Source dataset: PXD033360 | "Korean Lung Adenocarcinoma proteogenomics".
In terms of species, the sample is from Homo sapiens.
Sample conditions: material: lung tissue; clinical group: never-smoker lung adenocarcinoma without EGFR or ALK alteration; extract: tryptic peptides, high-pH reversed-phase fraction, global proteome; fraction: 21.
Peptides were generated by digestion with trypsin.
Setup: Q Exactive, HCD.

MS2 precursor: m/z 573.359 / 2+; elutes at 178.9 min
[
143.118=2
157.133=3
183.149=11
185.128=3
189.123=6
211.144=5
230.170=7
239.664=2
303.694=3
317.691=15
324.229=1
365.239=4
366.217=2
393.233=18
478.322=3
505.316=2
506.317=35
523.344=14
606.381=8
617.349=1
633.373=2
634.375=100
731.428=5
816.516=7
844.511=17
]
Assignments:
157.13 → internal-LA-CO
183.15 → internal-PL-CO
185.13 → internal-LA
189.12 → y2+
211.14 → internal-PL
230.17 → intact tag
324.23 → internal-PLL
365.24 → a1+
393.23 → b1+
478.32 → a2+
506.32 → b2+
606.38 → a3+
617.35 → b3-NH3+
634.38 → b3+
731.43 → b4+
816.52 → a5+
844.51 → b5+
Sequences that fit:
1. [+229.1629]-YLQPLLAV (99%)
Modifications: a TMT 6/10/11-plex tag on the N-terminus | Formula: C53[13C]4H93N10[15N]O13 | Bond coverage: 6 of 7 | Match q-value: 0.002 | Peptide ends: one end was not made by the enzyme | Residues the ladder does not order: A7-V8